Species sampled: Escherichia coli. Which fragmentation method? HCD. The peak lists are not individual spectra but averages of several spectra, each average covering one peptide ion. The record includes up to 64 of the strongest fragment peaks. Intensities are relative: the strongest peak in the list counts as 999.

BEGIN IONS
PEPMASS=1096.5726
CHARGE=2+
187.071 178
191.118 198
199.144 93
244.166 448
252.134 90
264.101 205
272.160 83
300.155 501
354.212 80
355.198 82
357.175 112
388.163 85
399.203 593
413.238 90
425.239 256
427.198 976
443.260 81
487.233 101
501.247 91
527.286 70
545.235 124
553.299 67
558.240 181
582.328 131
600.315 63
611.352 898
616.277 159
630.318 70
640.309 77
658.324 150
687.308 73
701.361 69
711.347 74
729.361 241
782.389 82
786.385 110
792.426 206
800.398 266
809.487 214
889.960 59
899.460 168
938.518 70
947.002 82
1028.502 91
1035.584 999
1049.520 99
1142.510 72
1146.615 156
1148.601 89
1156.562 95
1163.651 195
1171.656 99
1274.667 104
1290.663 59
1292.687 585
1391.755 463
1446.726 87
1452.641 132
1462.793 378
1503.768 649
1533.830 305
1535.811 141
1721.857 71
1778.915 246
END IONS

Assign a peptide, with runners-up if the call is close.
  GEILGGMAAVEQPEK(pam)PAAQPK	very strong, 99%

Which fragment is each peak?
611.352  y(6)
300.155  b(3)
244.166  y(2)
800.398  b(9)
729.361  b(8)
187.071  b(2)
899.460  b(10)
1146.615  y(10)-H2O
658.324  b(7)
357.175  internal VEQ
1156.562  b(12)
1028.502  b(11)
413.238  b(4)
272.160  a(3)
947.002  y(18)²⁺
782.389  b(9)-H2O
355.198  y(3)-NH3
443.260  y(4)
354.212  y(3)-H2O
640.309  b(7)-H2O
711.347  b(8)-H2O
527.286  b(6)
701.361  a(8)

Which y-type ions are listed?
y2, y4, y6 and y18.

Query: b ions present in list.
b2, b3, b4, b6, b7, b8, b9, b10, b11 and b12.

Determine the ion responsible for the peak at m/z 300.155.
m/z 300.155 is assigned as b(3), that is, the first 3 residues (GEI), charge 1+.

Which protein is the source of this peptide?
Small ribosomal subunit protein uS3 (rpsC, P0A7V3), residues 205 to 225.